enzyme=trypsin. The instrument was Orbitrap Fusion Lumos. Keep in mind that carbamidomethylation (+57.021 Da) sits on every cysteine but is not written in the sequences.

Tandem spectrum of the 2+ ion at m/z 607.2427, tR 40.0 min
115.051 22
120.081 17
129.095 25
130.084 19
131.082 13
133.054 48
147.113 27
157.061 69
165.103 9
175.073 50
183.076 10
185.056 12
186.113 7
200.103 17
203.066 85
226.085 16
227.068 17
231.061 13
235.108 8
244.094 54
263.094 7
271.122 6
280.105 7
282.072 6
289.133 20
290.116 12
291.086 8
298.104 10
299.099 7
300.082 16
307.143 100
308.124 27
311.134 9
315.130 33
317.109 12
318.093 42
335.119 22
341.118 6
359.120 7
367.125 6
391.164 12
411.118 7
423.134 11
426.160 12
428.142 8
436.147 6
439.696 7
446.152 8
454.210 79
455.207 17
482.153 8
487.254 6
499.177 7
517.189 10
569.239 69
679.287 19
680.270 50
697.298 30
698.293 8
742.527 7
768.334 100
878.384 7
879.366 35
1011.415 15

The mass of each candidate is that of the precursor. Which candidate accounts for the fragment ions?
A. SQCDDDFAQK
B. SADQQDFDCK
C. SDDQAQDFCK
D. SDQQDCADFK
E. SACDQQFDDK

C.

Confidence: near certain, 99%
Annotated peaks: 147.113: y1, 307.143: y2, 454.210: y3, 569.239: y4, 697.298: y5, 768.334: y6, 1011.415: y8, 203.066: b2, 318.093: b3, 446.152: b4, 517.189: b5, 289.133: y2-H2O, 290.116: y2-NH3, 679.287: y5-H2O, 680.270: y5-NH3, 878.384: y7-H2O, 879.366: y7-NH3, 439.696: y7-H2O^2, 185.056: b2-H2O, 300.082: b3-H2O, 428.142: b4-H2O, 499.177: b5-H2O, 175.073: a2, 200.103: internal QA, 231.061: internal DD, 244.094: internal DQ, 315.130: internal DQA, 359.120: internal DDQ, 391.164: internal QDF, 423.134: internal DFC, 120.081: Imm-F